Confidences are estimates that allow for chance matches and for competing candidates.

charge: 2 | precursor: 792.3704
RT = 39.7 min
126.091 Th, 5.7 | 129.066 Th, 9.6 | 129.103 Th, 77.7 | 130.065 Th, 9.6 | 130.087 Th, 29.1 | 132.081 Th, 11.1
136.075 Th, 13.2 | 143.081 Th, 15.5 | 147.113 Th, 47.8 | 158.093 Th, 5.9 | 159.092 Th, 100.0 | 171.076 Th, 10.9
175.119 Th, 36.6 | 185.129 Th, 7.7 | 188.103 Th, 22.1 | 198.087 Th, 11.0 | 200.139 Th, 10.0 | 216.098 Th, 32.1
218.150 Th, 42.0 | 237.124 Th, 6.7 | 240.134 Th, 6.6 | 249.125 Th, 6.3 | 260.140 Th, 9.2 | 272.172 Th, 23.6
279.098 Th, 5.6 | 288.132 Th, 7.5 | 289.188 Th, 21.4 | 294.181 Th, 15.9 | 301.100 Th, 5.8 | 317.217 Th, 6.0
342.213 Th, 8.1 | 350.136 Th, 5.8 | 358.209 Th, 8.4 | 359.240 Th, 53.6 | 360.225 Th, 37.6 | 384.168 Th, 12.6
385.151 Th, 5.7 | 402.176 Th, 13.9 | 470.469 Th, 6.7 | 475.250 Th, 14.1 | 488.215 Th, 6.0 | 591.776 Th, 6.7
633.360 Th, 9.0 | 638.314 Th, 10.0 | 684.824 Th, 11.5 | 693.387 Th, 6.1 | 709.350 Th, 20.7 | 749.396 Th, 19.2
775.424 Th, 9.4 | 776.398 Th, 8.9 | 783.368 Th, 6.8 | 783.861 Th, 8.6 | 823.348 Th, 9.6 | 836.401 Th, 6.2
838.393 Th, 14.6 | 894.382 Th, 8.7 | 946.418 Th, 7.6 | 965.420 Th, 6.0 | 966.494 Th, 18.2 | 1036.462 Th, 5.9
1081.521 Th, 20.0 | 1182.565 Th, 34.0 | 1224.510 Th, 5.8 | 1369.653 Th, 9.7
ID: NTWTDKQ(deam)AYDAAAK
Confidence: 0.99
Mods: deamidation on Q7
Elemental formula: C69H102N18O25
Calculated mass: 1582.7264 Da
Share of listed intensity explained: 67%
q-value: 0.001
Neutral mass: 1582.726 Da
Residues the ladder does not order: N1-T2
Peak identities:
126.091 Th, 5.7 [none] | 129.066 Th, 9.6 [none] | 129.103 Th, 77.7 [y1-H2O] | 130.065 Th, 9.6 [none] | 130.087 Th, 29.1 [y1-NH3] | 132.081 Th, 11.1 [none]
136.075 Th, 13.2 [immonium Y] | 143.081 Th, 15.5 [int AA] | 147.113 Th, 47.8 [y1] | 158.093 Th, 5.9 [none] | 159.092 Th, 100.0 [immonium W] | 171.076 Th, 10.9 [none]
175.119 Th, 36.6 [none] | 185.129 Th, 7.7 [none] | 188.103 Th, 22.1 [a2] | 198.087 Th, 11.0 [b2-H2O] | 200.139 Th, 10.0 [y2-H2O] | 216.098 Th, 32.1 [b2]
218.150 Th, 42.0 [y2] | 237.124 Th, 6.7 [none] | 240.134 Th, 6.6 [none] | 249.125 Th, 6.3 [none] | 260.140 Th, 9.2 [int TW-CO] | 272.172 Th, 23.6 [none]
279.098 Th, 5.6 [int YD] | 288.132 Th, 7.5 [int TW] | 289.188 Th, 21.4 [y3] | 294.181 Th, 15.9 [none] | 301.100 Th, 5.8 [none] | 317.217 Th, 6.0 [none]
342.213 Th, 8.1 [y4-H2O] | 350.136 Th, 5.8 [int AYD] | 358.209 Th, 8.4 [none] | 359.240 Th, 53.6 [none] | 360.225 Th, 37.6 [y4] | 384.168 Th, 12.6 [b3-H2O]
385.151 Th, 5.7 [b3-NH3] | 402.176 Th, 13.9 [b3] | 470.469 Th, 6.7 [none] | 475.250 Th, 14.1 [y5] | 488.215 Th, 6.0 [none] | 591.776 Th, 6.7 [none]
633.360 Th, 9.0 [none] | 638.314 Th, 10.0 [y6] | 684.824 Th, 11.5 [y12++] | 693.387 Th, 6.1 [none] | 709.350 Th, 20.7 [y7] | 749.396 Th, 19.2 [none]
775.424 Th, 9.4 [none] | 776.398 Th, 8.9 [none] | 783.368 Th, 6.8 [prec-H2O++] | 783.861 Th, 8.6 [prec-NH3++] | 823.348 Th, 9.6 [none] | 836.401 Th, 6.2 [none]
838.393 Th, 14.6 [y8] | 894.382 Th, 8.7 [none] | 946.418 Th, 7.6 [b8] | 965.420 Th, 6.0 [none] | 966.494 Th, 18.2 [y9] | 1036.462 Th, 5.9 [none]
1081.521 Th, 20.0 [y10] | 1182.565 Th, 34.0 [y11] | 1224.510 Th, 5.8 [b10] | 1369.653 Th, 9.7 [none]

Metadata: The peptides come from proteins digested with trypsin. MS instrument: Q Exactive | fragmentation: HCD.